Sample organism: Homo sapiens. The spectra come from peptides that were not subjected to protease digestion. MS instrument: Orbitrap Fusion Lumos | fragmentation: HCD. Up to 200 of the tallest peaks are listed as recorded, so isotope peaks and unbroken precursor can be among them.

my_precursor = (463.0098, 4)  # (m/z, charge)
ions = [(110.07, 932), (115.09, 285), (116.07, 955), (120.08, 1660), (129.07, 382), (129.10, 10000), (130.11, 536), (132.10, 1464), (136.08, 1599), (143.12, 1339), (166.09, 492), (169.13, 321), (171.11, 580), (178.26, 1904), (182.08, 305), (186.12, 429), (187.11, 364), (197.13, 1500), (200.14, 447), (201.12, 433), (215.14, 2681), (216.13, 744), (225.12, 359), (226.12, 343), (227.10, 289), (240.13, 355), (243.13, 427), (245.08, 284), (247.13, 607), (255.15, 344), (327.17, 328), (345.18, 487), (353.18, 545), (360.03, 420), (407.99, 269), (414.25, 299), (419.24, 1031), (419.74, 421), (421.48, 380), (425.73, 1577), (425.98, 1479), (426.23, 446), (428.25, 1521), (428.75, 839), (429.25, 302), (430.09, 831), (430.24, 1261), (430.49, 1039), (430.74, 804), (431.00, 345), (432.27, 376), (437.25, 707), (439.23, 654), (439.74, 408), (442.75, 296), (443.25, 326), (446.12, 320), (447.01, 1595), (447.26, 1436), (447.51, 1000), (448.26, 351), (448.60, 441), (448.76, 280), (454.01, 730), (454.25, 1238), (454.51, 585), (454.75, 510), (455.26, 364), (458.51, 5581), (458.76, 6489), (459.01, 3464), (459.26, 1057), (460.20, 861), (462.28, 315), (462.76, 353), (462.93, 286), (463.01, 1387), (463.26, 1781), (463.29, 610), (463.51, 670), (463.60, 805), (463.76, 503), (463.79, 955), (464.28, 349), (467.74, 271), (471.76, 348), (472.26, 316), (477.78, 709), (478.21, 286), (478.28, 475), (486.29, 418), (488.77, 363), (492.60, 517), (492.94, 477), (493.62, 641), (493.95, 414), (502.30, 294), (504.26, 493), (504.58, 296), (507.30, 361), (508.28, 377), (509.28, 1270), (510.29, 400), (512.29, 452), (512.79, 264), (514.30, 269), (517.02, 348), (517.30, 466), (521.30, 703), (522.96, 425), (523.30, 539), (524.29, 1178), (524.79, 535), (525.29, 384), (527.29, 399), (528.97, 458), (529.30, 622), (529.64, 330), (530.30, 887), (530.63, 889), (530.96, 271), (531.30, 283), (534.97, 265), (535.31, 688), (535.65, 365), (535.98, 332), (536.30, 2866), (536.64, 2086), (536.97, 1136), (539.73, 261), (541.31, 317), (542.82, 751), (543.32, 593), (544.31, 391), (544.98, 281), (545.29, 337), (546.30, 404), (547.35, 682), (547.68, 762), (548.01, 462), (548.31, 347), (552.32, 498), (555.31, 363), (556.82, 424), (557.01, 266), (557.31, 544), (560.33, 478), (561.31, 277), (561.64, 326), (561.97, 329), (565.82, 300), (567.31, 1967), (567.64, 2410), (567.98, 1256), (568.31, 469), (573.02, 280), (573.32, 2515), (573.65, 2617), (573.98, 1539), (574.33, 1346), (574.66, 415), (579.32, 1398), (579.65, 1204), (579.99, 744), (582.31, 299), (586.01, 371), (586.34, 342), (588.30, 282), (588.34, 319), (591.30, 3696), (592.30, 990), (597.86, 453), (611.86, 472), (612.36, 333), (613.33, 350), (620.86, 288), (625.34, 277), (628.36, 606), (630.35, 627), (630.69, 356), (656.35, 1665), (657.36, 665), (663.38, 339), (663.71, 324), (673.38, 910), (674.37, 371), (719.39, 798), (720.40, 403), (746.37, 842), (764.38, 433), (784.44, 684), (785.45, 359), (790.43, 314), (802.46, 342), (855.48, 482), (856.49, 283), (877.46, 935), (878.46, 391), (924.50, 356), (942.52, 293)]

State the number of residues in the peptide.
Its length is 16 residues.

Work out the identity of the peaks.
immonium F 120.08; y1 132.10; internal AV-CO 143.12; internal AV 171.11; internal VS 187.11; internal KA 200.14; a2 215.14; internal KS 216.13; b2-H2O 225.12; b2 243.13; internal ED 245.08; y2 247.13; b4-H2O(2+) 255.15; internal SKE-H2O 327.17; internal SKE 345.18; b3-H2O 353.18; b7-H2O(2+) 428.25; b7-H2O(2+) isotope 428.75; b7-H2O(2+) 2nd isotope 429.25; y8-H2O(2+) 430.24; y8-H2O(2+) isotope 430.74; internal RFK 432.27; b7(2+) 437.25; y8(2+) 439.23; y8(2+) isotope 439.74; precursor-H2O(4+) 458.51; precursor-NH3(4+) 458.76; precursor-NH3(4+) isotope 459.01; precursor-NH3(4+) 2nd isotope 459.26; internal SKED 460.20; precursor(4+) 463.01; precursor(4+) isotope 463.26; precursor(4+) 2nd isotope 463.51; b8-H2O(2+) 477.78; b8-H2O(2+) isotope 478.28; y9(2+) 488.77; y13(3+) 493.62; y13(3+) isotope 493.95; y4 504.26; b4-H2O 509.28; b4-H2O isotope 510.29; b9-H2O(2+) 521.30; y10(2+) 524.29; y10(2+) isotope 524.79; y10(2+) 2nd isotope 525.29; b4 527.29; b9(2+) 530.30; b14(3+) 534.97; y14(3+) 536.30; y14(3+) isotope 536.64; y14(3+) 2nd isotope 536.97; b10-H2O(2+) 556.82; b10-NH3(2+) 557.31; internal QRFK 560.33; b10(2+) 565.82; b15(3+) 573.32; b15(3+) isotope 573.65; b15(3+) 2nd isotope 573.98; y11(2+) 588.34; y5 591.30; y5 isotope 592.30; b11-H2O(2+) 620.86; b5-H2O 656.35; b5-H2O isotope 657.36; b12(2+) 673.38; b5 674.37; y6 719.39; b6-H2O 784.44; b6-H2O isotope 785.45; y7 790.43; b6 802.46; b7-H2O 855.48; b7-H2O isotope 856.49; y8 877.46; y8 isotope 878.46

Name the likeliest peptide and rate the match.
{"ELQRFKAVSAKSKEDL": 0.99}

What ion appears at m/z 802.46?
The ion observed at m/z 802.46 is b6. It represents the first 6 residues (ELQRFK), charge 1+.

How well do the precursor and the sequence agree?
The m/z should be 463.0099 in theory, so the error is -0.2 ppm.